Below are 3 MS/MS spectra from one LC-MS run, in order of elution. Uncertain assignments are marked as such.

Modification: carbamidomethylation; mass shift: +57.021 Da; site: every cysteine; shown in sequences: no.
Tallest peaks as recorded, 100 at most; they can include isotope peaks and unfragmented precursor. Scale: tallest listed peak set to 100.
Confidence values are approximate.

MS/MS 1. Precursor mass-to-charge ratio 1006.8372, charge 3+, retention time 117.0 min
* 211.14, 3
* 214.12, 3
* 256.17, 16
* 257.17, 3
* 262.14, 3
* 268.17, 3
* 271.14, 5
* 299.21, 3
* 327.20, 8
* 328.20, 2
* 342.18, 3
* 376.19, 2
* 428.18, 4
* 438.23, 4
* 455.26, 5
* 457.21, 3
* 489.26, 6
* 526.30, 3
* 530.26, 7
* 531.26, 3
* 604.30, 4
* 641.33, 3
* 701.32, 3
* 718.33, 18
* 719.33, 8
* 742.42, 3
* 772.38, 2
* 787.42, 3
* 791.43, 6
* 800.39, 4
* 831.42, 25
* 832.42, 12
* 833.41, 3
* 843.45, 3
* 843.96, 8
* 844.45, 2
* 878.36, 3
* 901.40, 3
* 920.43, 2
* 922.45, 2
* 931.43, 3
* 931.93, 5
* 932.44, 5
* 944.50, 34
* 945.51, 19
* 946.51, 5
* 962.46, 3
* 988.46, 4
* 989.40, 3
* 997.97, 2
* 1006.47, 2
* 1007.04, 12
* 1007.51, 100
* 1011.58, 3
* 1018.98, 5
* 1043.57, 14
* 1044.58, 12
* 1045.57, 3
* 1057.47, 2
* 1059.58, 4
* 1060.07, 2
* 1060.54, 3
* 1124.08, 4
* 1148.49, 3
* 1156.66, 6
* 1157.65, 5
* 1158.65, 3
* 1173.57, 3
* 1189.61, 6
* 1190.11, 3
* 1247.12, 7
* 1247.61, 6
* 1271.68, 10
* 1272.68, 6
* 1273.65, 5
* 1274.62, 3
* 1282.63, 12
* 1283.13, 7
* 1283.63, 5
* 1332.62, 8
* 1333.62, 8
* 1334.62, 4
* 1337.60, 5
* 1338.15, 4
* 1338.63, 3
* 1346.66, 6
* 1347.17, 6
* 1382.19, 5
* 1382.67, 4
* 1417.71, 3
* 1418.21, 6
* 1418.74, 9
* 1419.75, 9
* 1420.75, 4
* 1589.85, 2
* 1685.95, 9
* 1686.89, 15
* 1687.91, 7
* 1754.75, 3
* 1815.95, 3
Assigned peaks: none
Top candidate: unassigned
Neutral mass: 3017.490 Da

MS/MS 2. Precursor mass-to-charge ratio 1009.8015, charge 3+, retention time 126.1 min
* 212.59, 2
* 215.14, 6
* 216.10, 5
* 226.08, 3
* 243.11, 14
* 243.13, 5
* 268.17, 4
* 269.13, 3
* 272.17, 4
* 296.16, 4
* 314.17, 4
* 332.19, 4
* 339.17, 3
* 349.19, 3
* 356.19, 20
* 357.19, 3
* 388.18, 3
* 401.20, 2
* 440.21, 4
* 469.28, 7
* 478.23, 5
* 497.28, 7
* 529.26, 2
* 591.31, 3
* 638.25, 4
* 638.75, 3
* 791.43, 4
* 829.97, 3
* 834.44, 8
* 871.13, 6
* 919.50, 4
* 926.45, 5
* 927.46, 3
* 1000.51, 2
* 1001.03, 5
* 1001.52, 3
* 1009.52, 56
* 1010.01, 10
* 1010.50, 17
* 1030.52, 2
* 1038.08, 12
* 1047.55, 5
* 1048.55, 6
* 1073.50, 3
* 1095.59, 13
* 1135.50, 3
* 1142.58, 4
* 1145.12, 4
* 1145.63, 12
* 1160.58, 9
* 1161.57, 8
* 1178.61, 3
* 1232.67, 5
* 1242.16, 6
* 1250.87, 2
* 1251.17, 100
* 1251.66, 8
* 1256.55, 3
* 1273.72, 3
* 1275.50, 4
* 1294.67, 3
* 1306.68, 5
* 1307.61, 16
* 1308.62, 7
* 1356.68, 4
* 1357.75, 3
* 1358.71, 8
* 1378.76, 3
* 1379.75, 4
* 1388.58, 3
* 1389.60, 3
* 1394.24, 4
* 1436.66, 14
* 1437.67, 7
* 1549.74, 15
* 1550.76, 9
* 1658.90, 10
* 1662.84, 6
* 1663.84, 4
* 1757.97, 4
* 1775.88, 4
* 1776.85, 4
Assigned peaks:
349.19: y3 +SSR
478.23: y4 +E
591.31: y5 +L
296.16: y5++
791.43: y7 +SL
919.50: y8 +Q
1047.55: y9 +Q
1378.76: y12 +FAI
1275.50: b10
638.25: b10++
1388.58: b11 +I
1030.52: y9-NH3
638.75: b10++ isotope
1048.55: y9 isotope
Top candidate: NMHLQDEDYEIMQFAIQQSLLESSR as its M+2 isotope
Conf.: 75%
Close rivals: NMHLQDEDYEIMQ(deam)FAIQQSLLESSR as its M+1 isotope 15%
The extra dalton could be deamidation or an isotope peak.
Neutral mass: 3026.383 Da (M+2 peak)

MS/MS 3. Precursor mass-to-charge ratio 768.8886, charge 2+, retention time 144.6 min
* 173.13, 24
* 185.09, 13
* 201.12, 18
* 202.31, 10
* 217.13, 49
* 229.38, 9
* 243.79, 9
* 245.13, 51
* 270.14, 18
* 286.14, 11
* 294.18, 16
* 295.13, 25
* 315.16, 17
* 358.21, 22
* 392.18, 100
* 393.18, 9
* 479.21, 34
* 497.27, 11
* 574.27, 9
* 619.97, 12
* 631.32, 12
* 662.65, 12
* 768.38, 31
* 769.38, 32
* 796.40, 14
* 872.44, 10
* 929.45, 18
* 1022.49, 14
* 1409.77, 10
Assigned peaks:
295.13: y2 +FE
392.18: y3 +P
479.21: y4 +S
1022.49: y8
201.12: b2 +SL
270.14: b3-H2O
497.27: b5-H2O
173.13: a2
185.09: internal SP
217.13: internal PF-CO
245.13: internal PF
315.16: internal SLN
358.21: internal PFL
631.32: internal PFLWS
393.18: y3 isotope
Top candidate: SLSLNPFLWSPFE
Conf.: 90%
Monoisotopic mass: 1535.7660 Da | Mass error: -2.2 ppm | Share of listed intensity explained: 67% | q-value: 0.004 | Neutral mass: 1535.763 Da | Termini: one end was not made by the enzyme

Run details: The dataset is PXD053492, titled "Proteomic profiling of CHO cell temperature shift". Sample origin: Cricetulus griseus. The sample: strain: CHO-K1 (monoclonal antibody producing); material: cells; medium: SFM-II; treatment: 37 °C (no shift). Digestion enzyme: trypsin. These are HCD spectra acquired on Orbitrap Eclipse.